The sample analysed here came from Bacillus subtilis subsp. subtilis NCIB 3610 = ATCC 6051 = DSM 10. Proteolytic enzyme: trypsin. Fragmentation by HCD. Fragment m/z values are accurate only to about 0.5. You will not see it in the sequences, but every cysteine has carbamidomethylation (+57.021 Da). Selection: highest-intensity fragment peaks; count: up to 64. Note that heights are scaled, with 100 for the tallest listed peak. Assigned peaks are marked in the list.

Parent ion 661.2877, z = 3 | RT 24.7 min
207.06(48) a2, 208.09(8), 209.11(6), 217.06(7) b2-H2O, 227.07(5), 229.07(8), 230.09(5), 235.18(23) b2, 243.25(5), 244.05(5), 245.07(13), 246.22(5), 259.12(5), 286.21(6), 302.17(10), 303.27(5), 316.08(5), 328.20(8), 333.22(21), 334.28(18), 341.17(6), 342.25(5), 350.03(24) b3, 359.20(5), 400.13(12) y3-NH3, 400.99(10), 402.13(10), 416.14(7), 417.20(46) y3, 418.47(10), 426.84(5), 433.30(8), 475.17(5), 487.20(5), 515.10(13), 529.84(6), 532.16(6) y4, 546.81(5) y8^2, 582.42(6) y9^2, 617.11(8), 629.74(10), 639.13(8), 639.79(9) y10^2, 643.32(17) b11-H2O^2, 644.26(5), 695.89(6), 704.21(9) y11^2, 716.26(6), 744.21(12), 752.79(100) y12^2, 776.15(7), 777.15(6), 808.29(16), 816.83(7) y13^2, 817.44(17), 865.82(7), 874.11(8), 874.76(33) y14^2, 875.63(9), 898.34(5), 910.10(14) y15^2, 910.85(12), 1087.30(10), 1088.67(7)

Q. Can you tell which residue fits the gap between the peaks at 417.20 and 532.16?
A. It works out to 114.96, which fits aspartate (D) (residue mass 115.03).

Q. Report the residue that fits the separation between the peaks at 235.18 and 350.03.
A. The difference is 114.85, which corresponds to aspartate (D), residue mass 115.03.

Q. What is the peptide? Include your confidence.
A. YADEPENACRPFDQNR
P(correct): 99%

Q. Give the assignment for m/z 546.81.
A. The peak at m/z 546.81 belongs to y8^2, i.e. the last 8 residues (CRPFDQNR), charge 2+.

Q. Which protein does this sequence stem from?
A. Polyketide biosynthesis malonyl-ACP decarboxylase PksF (pksF, P40804), residues 214 to 229.